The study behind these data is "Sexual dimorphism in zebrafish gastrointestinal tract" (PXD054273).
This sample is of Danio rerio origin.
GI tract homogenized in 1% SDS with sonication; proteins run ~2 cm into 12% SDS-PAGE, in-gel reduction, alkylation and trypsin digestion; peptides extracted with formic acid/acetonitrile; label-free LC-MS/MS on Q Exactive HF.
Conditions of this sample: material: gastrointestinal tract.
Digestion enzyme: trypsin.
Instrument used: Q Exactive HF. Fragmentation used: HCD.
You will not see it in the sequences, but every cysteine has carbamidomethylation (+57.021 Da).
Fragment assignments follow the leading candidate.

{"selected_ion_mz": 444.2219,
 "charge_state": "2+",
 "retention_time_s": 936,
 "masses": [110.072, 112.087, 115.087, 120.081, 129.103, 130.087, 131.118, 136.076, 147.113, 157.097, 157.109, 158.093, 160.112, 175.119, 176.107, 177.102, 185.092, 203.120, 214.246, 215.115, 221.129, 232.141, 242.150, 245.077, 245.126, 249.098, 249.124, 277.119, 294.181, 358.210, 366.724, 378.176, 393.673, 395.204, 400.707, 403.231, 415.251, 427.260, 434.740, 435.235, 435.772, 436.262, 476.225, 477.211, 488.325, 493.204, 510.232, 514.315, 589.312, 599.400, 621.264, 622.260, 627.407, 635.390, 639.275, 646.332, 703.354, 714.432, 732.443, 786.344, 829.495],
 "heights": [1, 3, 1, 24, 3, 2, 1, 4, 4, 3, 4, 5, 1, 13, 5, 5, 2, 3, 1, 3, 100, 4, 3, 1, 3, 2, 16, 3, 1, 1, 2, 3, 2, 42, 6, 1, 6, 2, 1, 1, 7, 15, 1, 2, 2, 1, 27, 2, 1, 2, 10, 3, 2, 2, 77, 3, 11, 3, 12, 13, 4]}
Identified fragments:
* 175.119 = y1 +R
* 403.231 = y3 +VE
* 589.312 = y4 +W
* 646.332 = y5 +G
* 703.354 = y6 +G
* 400.707 = y7++ +P
* 185.092 = b2 +SP
* 157.109 = y1-H2O
* 158.093 = y1-NH3
* 157.097 = a2
* 112.087 = imm. R-NH3
Sequence: SPGGWVER
Confidence in the match: high, 90%
Also possible: none close
PTMs: none; Chemical formula: C39H58N12O12; Precursor mass error: -0.5 ppm; Explained intensity: 11%; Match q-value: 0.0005; Residues the ladder does not order: V6-E7